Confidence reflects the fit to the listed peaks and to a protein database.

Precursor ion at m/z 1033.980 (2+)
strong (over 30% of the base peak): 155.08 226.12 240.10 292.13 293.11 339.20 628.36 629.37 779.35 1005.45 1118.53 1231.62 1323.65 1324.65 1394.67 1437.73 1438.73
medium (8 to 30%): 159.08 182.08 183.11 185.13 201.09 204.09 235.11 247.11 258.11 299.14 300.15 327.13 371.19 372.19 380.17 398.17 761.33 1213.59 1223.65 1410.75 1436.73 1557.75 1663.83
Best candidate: HPYFYAPELLYYAEQY (secure, 99%)
Modified residues: none
Molecular formula: C103H131N19O27
Monoisotopic mass: 2065.9462 Da
Share of listed intensity explained: 35%
Bonds covered: 8 of 15
Order taken from the database: H1-Y3, F4-A6, P7-E8, A13-Q15
Interpreted peaks: 182.08 is y1, 398.17 is b3, 779.35 is b6, 1005.45 is b8, 1118.53 is b9, 1231.62 is b10, 1394.67 is b11, 1557.75 is b12, 292.13 is y2-H2O, 293.11 is y2-NH3, 380.17 is b3-H2O, 761.33 is b6-H2O, 1213.59 is b10-H2O

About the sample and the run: Proteolysis was carried out with trypsin. The measurements were made on Q Exactive Plus.